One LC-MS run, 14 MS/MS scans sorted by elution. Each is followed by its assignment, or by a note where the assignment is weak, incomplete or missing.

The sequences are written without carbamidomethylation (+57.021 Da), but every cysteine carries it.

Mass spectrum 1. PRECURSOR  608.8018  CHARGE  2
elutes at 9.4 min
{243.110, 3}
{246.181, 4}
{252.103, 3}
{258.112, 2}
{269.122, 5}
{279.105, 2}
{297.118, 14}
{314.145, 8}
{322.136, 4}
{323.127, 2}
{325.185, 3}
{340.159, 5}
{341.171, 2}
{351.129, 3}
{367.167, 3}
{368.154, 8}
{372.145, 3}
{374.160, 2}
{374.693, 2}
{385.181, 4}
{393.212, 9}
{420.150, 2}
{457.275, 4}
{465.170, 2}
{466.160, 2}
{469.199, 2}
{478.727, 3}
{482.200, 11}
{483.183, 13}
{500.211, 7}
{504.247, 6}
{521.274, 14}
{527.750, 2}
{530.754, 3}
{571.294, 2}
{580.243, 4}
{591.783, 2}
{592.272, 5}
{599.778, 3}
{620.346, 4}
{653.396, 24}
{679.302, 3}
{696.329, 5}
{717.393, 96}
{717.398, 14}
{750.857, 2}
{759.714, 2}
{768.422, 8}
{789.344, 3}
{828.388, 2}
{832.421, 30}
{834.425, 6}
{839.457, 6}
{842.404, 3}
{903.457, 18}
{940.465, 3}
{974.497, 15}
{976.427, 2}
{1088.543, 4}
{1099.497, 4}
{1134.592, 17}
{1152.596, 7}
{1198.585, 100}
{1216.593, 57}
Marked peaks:
- y2+ +VK, 246.181
- y3+ +M[+15.9949], 393.212
- y4+ +Q, 521.274
- y5+ +V, 620.346
- y6+ +P, 717.398
- y7+ +D, 832.421
- y8+ +A, 903.457
- y9+ +A, 974.497
- y10+ +N, 1088.543
- b2+ +QN, 243.110
- b3+ +A, 314.145
- b4+ +A, 385.181
- b5+ +D, 500.211
- b7+ +PV, 696.329
- y4-CH4SO+, 457.275
- y4-NH3+, 504.247
- y6-CH4SO+, 653.396
- y7-CH4SO+, 768.422
- y8-CH4SO+, 839.457
- b3-NH3+, 297.118
- b4-H2O+, 367.167
- b4-NH3+, 368.154
- b5-H2O+, 482.200
- b5-NH3+, 483.183
- b6-NH3+, 580.243
- b7-NH3+, 679.302
- precursor+, 1216.593
- internal-PVQ, 325.185
- internal-PVQM[+15.9949]V, 571.294
Rank 1: QNAADPVQM[+15.9949]VK
Confidence: 0.99

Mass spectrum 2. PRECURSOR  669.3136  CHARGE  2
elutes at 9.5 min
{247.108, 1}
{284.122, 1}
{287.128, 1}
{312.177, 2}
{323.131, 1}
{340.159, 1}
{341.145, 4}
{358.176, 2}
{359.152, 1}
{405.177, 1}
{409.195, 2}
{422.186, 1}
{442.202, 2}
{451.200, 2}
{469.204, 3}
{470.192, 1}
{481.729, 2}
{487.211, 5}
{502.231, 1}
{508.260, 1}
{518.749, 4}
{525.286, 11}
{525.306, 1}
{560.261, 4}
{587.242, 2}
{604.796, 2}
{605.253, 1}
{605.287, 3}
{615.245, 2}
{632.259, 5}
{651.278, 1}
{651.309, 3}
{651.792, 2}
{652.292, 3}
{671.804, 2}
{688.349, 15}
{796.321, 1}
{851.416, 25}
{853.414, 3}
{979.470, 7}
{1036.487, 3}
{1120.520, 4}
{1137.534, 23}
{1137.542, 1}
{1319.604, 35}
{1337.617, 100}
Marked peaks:
- y2+ +HR, 312.177
- y4+ +VN, 525.286
- y5+ +Y, 688.349
- y6+ +Y, 851.416
- y7+ +Q, 979.470
- y8+ +G, 1036.487
- y8++, 518.749
- y9+ +T, 1137.542
- y10++ +A, 604.796
- b4+, 359.152
- b5+ +Q, 487.211
- y3-NH3+, 409.195
- y4-NH3+, 508.260
- y7-NH3++, 481.729
- y9-NH3+, 1120.520
- y9-H2O++, 560.261
- b3-H2O+, 284.122
- b4-H2O+, 341.145
- b5-H2O+, 469.204
- b5-NH3+, 470.192
- b6-H2O+, 632.259
- precursor+, 1337.617
Rank 1: EATGQYYVNHR
Confidence: 0.99

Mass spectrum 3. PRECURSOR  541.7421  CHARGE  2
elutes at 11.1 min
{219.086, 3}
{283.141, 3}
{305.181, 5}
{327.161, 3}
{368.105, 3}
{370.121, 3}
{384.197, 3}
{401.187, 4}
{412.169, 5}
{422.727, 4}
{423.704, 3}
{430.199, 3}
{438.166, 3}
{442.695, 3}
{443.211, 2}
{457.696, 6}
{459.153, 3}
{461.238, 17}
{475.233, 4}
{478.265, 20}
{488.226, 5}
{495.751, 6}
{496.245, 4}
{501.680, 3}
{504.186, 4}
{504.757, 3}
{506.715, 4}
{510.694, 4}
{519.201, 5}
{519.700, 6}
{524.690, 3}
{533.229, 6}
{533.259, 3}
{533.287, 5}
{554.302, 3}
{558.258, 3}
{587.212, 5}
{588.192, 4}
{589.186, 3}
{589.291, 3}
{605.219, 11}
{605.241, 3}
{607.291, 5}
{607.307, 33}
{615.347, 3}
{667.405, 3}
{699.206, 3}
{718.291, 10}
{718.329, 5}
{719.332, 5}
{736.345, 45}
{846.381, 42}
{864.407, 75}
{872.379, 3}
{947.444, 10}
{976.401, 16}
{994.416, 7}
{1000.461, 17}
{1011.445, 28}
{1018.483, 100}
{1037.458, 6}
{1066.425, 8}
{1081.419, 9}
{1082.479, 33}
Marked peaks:
- y3+ +W[+31.9898]LK, 478.265
- y4+ +E, 607.307
- y5+ +E, 736.345
- y6+ +Q, 864.407
- y7+ +M[+15.9949], 1011.445
- b5+, 605.219
- y3-NH3+, 461.238
- y4-H2O+, 589.291
- y6-H2O++, 423.704
- y7-CH4SO+, 947.444
- y7-NH3+, 994.416
- b3-CH4SO+, 283.141
- b4-NH3+, 459.153
- b5-H2O+, 587.212
- b5-NH3+, 588.192
- b7-CH4SO+, 872.379
- precursor-NH3++, 533.229
- precursor+, 1082.479
Rank 1: AM[+15.9949]QEEW[+31.9898]LK
Confidence: 0.85

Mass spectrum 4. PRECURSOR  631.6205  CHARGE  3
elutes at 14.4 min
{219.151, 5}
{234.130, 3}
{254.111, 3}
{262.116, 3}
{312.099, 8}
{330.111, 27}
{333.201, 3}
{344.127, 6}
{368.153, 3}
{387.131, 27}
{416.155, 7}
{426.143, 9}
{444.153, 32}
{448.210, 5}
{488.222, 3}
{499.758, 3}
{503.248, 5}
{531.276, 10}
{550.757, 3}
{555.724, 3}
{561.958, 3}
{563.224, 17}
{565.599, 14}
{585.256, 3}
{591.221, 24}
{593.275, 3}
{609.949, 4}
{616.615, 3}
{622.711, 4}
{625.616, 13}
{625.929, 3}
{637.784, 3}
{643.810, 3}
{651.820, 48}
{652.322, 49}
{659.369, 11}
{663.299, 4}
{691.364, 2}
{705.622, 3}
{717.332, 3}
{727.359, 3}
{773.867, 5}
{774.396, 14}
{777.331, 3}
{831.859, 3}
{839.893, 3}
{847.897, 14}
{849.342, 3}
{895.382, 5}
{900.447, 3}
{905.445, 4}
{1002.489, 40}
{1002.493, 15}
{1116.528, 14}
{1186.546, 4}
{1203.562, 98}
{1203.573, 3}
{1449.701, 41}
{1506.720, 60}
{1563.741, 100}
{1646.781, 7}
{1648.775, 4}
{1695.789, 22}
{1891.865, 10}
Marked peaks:
- y5+, 531.276
- y6+ +K, 659.369
- y7+ +D, 774.396
- y8+ +M, 905.445
- y9+ +P, 1002.493
- y10+ +N, 1116.528
- y11+ +S, 1203.573
- y12++ +V, 651.820
- y13+ +F, 1449.701
- y14+ +G, 1506.720
- y15+ +G, 1563.741
- y16++ +M, 847.897
- y16+++, 565.599
- b3+ +[-18.0106]-ESM, 330.111
- b4+ +G, 387.131
- b5+ +G, 444.153
- b6+ +F, 591.221
- y11-NH3+, 1186.546
- y11-H2O++, 593.275
- y15-NH3++, 773.867
- b3-H2O+, 312.099
- b5-H2O+, 426.143
- a6+, 563.224
- precursor-H2O+++, 625.616
- internal-GGF, 262.116
- internal-PMD, 344.127
- y12++ isotope, 652.322
Rank 1: [-18.0106]-ESMGGFVSNPMDKPEASK
Confidence: 0.75

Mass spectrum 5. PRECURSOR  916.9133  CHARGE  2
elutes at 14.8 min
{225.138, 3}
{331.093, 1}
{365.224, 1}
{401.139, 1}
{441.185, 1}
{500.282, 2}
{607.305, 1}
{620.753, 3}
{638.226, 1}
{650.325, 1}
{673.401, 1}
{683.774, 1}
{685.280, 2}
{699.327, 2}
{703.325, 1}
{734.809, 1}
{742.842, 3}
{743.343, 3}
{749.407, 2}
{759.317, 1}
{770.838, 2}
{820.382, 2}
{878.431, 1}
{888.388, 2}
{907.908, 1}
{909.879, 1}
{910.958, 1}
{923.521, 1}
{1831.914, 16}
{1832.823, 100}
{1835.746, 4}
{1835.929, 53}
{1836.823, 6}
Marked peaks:
- y12++, 699.327
- y13++ +S, 742.842
- b11++, 620.753
- b12++ +E, 685.280
- b13++ +V, 734.809
- precursor-H2O++, 907.908
- precursor+, 1832.823
- y13++ isotope, 743.343
Rank 1: ANYSHCTSYGVEVAFK
Confidence: 0.90

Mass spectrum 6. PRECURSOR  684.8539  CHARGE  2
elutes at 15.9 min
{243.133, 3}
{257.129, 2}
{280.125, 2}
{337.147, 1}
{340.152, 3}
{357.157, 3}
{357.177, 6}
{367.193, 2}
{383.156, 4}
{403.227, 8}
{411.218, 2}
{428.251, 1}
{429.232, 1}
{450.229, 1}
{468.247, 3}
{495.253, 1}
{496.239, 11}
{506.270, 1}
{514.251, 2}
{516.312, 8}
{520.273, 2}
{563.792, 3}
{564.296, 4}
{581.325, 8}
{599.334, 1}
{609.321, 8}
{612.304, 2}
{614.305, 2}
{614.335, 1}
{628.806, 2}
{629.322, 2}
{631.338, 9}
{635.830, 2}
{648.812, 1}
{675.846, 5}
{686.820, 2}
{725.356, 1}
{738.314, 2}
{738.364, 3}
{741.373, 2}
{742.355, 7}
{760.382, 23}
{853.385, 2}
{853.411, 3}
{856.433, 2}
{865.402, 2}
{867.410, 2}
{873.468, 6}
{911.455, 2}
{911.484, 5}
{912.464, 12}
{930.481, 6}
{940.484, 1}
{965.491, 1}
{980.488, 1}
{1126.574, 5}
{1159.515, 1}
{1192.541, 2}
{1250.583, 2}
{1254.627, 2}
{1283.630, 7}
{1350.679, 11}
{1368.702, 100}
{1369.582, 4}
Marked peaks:
- y4+, 403.227
- y5+ +L, 516.312
- y6+ +D, 631.338
- y7+ +E, 760.382
- y8+ +I, 873.468
- y9+ +G, 930.481
- y11+ +N[-17.0265]V, 1126.574
- y11++, 563.792
- b2+ +LE, 243.133
- b3+ +N[-17.0265], 340.152
- b5+ +VG, 496.239
- b6+ +I, 609.321
- b7+ +E, 738.364
- b8+ +D, 853.385
- y6-NH3+, 614.305
- y8-NH3+, 856.433
- y9-H2O+, 912.464
- y10-H2O++, 506.270
- a6+, 581.325
- precursor-H2O++, 675.846
- precursor+, 1368.702
- internal-EN[-17.0265]VG, 383.156
Rank 1: LEN[-17.0265]VGIEDLGQAK
Confidence: 0.65

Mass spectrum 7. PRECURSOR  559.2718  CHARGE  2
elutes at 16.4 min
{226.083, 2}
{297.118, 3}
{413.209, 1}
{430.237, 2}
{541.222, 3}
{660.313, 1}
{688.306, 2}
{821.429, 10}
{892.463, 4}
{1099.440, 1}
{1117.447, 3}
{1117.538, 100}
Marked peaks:
- y4+, 430.237
- y7+ +PFF, 821.429
- y8+ +A, 892.463
- b2+ +QD[-18.0106], 226.083
- b3+ +A, 297.118
- b6+ +PFF, 688.306
- y4-NH3+, 413.209
- a6+, 660.313
- precursor+, 1117.538
Rank 1: QD[-18.0106]APFFPSAR
Confidence: 0.40

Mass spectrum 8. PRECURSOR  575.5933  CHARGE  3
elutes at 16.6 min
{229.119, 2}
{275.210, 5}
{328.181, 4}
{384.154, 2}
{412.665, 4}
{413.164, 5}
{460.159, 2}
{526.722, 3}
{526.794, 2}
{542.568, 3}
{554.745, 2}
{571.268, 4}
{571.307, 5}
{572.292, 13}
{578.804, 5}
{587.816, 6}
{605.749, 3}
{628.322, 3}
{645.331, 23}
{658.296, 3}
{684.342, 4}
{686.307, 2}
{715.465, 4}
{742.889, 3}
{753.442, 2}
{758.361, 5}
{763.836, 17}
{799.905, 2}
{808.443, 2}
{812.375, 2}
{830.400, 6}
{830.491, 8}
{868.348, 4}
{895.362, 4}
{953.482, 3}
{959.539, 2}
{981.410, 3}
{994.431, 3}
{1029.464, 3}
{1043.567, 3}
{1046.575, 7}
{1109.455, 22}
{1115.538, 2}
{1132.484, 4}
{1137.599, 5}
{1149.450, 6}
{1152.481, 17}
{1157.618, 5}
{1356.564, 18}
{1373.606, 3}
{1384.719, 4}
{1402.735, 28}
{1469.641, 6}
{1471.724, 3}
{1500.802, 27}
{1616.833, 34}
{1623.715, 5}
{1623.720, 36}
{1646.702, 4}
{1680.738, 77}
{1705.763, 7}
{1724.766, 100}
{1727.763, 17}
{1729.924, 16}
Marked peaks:
- y4+, 572.292
- y7+ +VAD[+37.9469], 895.362
- y12+, 1356.564
- y13+ +L, 1469.641
- y14++ +G, 763.836
- y15+ +P, 1623.720
- b9+, 830.400
- precursor+, 1724.766
Rank 1: TPGLFAAGDVADPHYR and a calcium ion in place of two protons (+37.947 Da), position not fixed by the fragments
Confidence: 0.40

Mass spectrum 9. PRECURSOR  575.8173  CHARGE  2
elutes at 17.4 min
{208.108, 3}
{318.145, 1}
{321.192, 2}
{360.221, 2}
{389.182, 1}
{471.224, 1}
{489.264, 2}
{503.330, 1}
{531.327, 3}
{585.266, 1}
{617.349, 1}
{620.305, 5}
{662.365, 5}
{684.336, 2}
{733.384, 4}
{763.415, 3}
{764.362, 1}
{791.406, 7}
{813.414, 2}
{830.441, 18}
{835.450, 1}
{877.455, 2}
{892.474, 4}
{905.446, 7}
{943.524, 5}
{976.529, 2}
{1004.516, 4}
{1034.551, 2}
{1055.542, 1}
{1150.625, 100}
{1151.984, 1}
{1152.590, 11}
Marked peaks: no ion series assigned
Rank 1: no confident match

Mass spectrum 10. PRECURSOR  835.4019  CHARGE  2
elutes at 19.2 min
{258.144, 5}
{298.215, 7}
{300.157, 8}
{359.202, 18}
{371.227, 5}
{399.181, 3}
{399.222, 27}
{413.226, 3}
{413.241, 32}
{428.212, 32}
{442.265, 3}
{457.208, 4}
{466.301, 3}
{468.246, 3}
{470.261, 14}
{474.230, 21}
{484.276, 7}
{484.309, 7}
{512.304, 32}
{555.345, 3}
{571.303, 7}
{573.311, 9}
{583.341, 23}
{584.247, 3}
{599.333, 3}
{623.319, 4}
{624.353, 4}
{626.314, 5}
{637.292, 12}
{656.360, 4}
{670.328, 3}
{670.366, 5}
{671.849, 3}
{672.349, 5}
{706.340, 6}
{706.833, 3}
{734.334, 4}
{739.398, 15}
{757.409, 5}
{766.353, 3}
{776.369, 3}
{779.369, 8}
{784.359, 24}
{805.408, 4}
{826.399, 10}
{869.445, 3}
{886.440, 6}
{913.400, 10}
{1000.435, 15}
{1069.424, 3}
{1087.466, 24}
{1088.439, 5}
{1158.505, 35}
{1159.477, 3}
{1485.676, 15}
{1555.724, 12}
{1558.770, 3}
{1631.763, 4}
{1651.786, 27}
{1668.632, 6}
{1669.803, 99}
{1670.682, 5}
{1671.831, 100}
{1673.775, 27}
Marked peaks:
- y3+ +PSR, 359.202
- y4+ +D, 474.230
- y5+ +Y, 637.292
- y6+ +F, 784.359
- y7+ +E, 913.400
- y7++, 457.208
- y8+ +S, 1000.435
- y9+ +S, 1087.466
- y10+ +A, 1158.505
- y13+ +LDV, 1485.676
- b3+ +IAL, 298.215
- b4+ +D, 413.241
- b5+ +V, 512.304
- b6+ +A, 583.341
- b7+ +S, 670.366
- b8+ +S, 757.409
- b9+ +E, 886.440
- y6-H2O+, 766.353
- y13-H2O++, 734.334
- b8-H2O+, 739.398
- a5+, 484.309
- a6+, 555.345
- precursor-H2O++, 826.399
- precursor+, 1669.803
- internal-VAS, 258.144
- internal-ALDV, 399.222
Rank 1: IALDVASSEFYDPSR
Confidence: 0.99

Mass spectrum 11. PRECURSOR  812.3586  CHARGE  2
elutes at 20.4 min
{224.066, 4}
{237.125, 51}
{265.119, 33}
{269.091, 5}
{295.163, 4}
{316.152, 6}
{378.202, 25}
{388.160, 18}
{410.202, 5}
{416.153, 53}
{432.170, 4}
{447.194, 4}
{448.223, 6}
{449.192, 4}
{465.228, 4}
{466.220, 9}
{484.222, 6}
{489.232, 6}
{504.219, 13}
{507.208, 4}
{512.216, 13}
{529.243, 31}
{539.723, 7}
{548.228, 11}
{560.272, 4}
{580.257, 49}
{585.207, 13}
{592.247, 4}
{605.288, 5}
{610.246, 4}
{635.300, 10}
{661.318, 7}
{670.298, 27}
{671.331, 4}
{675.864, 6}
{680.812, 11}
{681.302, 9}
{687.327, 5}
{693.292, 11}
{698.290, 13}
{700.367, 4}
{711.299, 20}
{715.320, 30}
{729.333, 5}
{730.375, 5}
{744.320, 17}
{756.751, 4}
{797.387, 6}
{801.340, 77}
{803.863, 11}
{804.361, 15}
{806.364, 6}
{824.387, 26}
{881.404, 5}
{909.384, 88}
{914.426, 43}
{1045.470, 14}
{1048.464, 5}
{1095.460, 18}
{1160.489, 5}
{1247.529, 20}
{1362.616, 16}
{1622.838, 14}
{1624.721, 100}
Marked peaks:
- y5+, 592.247
- y8+ +PGY, 909.384
- y9+ +W, 1095.460
- y9++, 548.228
- b3+ +N[-17.0265]GN, 269.091
- b4+ +F, 416.153
- b5+ +I, 529.243
- b6+ +W, 715.320
- y9-NH3++, 539.723
- b5-NH3+, 512.216
- b6-NH3+, 698.290
- a4+, 388.160
- internal-WPGY, 504.219
Rank 1: N[-17.0265]GNFIWPGYGDNMR
Confidence: 0.20
Other candidates: NGN[-17.0265]FIWPGYGDNMR (0.20)
Same sequence; the site is what is uncertain.

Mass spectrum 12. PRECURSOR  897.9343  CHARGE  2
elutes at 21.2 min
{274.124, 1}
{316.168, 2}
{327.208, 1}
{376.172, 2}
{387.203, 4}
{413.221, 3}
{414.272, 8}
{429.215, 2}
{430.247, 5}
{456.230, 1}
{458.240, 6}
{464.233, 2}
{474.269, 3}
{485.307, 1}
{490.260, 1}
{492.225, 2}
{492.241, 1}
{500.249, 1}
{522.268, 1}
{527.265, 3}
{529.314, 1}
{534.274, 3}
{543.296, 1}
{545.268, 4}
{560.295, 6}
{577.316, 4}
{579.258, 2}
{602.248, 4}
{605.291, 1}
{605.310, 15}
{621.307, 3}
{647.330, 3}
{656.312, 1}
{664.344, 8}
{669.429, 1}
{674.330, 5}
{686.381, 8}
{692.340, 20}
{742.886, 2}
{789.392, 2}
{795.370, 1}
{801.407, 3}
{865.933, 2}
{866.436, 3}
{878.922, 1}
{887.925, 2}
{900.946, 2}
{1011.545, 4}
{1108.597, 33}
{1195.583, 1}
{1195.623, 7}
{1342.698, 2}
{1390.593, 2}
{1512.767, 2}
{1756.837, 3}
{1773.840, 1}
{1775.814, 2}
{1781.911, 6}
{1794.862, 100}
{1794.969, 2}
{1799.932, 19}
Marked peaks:
- y4+, 414.272
- y5+ +A, 485.307
- y7+ +AL, 669.429
- b5+, 602.248
- precursor-CH4SO++, 865.933
- precursor+, 1794.862
- precursor-CH4SO++ isotope, 866.436
Rank 1: PEDM[+15.9949]LMTYEALAPLGK
Confidence: 0.60
Other candidates: PEDMLM[+15.9949]TYEALAPLGK (0.10)
Same sequence; the site is what is uncertain.

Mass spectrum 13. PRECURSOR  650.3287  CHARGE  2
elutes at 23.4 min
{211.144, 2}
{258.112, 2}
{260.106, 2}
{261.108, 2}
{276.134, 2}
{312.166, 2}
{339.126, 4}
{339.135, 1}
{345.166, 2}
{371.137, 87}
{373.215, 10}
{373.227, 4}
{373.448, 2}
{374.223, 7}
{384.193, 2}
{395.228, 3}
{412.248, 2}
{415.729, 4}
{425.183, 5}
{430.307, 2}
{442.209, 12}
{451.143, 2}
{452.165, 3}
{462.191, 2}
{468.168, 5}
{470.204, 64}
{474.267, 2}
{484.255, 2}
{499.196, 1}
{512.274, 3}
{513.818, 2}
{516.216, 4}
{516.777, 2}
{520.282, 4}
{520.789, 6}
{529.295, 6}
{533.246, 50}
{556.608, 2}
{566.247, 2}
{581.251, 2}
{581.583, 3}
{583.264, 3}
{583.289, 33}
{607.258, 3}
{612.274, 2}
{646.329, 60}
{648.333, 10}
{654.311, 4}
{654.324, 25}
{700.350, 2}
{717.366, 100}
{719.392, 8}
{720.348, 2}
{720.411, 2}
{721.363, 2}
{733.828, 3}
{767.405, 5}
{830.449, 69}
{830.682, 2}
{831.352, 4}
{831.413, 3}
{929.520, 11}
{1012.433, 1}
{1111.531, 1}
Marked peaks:
- y3+ +PTR, 373.215
- y4+ +C, 533.246
- y5+ +L, 646.329
- y6+ +A, 717.366
- y7+ +L, 830.449
- y7++, 415.729
- y8+ +V, 929.520
- b2+ +CV, 260.106
- b3+ +Q[-17.0265], 371.137
- b4+ +V, 470.204
- b5+ +L, 583.289
- b6+ +A, 654.324
- b7+ +L, 767.405
- y4-NH3+, 516.216
- y6-NH3+, 700.350
- a4+, 442.209
- internal-Q[-17.0265]VLA, 395.228
Rank 1: CVQ[-17.0265]VLALCPTR
Confidence: 0.75

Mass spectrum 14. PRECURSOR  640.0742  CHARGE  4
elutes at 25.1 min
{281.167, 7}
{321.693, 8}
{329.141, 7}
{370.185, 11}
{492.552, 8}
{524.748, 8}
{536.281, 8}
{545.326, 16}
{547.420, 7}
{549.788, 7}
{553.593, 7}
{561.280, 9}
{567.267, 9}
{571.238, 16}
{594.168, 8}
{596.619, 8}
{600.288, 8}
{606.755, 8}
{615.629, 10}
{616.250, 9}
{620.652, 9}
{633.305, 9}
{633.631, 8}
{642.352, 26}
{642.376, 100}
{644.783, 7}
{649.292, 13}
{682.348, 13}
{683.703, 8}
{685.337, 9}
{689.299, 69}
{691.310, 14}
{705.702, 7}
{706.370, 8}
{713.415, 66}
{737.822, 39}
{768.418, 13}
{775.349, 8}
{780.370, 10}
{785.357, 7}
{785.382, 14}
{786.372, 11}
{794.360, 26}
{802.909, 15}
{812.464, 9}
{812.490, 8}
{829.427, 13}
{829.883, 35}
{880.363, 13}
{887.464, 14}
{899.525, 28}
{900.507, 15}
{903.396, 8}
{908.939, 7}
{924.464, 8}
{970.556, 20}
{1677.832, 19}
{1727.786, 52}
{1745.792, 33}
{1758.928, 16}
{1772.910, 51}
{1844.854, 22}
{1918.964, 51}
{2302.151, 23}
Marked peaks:
- y5+, 545.326
- y6+ +P, 642.376
- y6++, 321.693
- y7+ +A, 713.415
- y8+ +V, 812.490
- y9+ +S, 899.525
- y10+ +A, 970.556
- y16++, 802.909
- y18+ +PA, 1772.910
- b7+, 571.238
- b9+ +LT, 785.382
- b19+, 1745.792
- b20+ +V, 1844.854
- y17-H2O++, 829.427
- b19-H2O+, 1727.786
Rank 1: AGQDAAGLTPAASLDPLASVAPDLVAK with a calcium ion in place of two protons (+37.947 Da) (unlocalised)
Confidence: 0.40

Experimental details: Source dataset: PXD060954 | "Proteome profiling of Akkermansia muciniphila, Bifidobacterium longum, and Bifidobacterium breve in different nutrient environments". Source organism: Akkermansia muciniphila ATCC BAA-835. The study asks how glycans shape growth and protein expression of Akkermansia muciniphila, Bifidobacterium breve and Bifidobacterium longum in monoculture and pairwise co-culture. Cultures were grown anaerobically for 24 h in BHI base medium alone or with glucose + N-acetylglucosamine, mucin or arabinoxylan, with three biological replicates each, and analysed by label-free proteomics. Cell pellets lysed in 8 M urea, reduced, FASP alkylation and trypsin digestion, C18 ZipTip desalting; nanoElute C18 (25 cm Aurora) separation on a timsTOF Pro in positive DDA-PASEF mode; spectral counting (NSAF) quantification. Recorded for this sample: strain: ATCC BAA-835; treatment: monoculture; medium: BHI base medium; material: cell pellet; time: 24 h. Proteolytic enzyme: trypsin. MS instrument: timsTOF Pro.